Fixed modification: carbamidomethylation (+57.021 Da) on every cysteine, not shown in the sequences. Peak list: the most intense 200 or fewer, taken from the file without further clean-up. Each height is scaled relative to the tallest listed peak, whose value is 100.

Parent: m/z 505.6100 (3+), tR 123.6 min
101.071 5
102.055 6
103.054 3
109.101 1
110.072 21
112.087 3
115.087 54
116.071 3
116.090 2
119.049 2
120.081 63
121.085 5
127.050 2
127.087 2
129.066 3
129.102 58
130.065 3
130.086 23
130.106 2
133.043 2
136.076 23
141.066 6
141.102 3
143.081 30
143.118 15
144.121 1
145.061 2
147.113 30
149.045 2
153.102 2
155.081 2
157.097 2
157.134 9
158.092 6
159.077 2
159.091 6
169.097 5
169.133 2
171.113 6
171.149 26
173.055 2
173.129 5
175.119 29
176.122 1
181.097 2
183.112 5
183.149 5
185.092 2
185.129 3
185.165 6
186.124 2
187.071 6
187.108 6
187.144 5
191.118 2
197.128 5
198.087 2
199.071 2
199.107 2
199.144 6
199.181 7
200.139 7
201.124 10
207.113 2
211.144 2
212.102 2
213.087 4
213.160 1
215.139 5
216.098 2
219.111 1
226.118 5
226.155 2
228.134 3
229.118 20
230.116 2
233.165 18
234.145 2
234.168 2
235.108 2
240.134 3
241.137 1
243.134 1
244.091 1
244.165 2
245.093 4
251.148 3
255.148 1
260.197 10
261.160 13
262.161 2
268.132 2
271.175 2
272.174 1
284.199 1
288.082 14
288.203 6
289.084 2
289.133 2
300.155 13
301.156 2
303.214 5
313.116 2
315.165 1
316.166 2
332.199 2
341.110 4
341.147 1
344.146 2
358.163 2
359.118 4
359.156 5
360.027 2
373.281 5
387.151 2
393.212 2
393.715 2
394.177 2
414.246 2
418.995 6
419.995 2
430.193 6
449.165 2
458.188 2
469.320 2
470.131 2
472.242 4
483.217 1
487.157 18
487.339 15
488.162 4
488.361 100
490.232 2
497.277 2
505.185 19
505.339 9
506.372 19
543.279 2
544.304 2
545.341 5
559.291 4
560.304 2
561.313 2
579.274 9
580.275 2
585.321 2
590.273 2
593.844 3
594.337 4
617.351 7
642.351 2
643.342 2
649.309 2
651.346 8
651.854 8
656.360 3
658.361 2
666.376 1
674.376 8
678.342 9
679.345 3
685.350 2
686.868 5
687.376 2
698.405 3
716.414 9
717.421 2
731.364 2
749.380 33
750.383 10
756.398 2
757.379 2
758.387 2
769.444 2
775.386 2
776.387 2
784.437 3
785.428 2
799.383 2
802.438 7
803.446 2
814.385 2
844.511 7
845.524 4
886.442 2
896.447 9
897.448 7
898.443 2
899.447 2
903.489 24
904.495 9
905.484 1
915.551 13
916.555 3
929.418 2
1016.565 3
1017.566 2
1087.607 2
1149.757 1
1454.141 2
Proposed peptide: AAAN[Deamidated]GDVAKVEDLLK 0.90
PTMs: deamidation on N4 | Elemental formula: C65H111N17O24 | Monoisotopic mass: 1513.7988 Da | Precursor mass error: +6.2 ppm | Organism: Homo sapiens | Observed mass: 1513.808 Da | Stretches of unproven order: G5-V7, E11-D12
Ion assignments:
* 147.113 = y1
* 260.197 = y2
* 373.281 = y3
* 187.144 = y3^2+
* 617.351 = y5
* 716.414 = y6
* 844.511 = y7
* 915.551 = y8
* 593.844 = y11^2+
* 651.346 = y12^2+
* 686.868 = y13^2+
* 143.081 = b2
* 129.102 = y1-18
* 130.086 = y1-17
* 698.405 = y6-18
* 414.246 = y7-17^2+
* 585.321 = y11-17^2+
* 642.351 = y12-18^2+
* 115.087 = a2
* 186.124 = a3
* 244.091 = int AN[Deamidated]G
* 288.082 = int N[Deamidated]GD
* 344.146 = int VED
* 358.163 = int EDL
* 359.118 = int AN[Deamidated]GD
* 387.151 = int N[Deamidated]GDV
* 472.242 = int KVED
* 102.055 = immonium E
* 116.090 = a2 isotope
* 130.106 = y1-18 isotope
* 289.084 = int N[Deamidated]GD isotope
* 717.421 = y6 isotope
* 916.555 = y8 isotope

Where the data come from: The specimen is from Homo sapiens. Conditions of this sample: strain: HUVEC (primary human umbilical vein endothelial cells); material: endothelial cells; treatment: interleukin 1-beta; extract: nuclear protein fraction; method: label-free DDA, Q Exactive. Protease for the digest: trypsin. For these spectra the fragmentation method was HCD.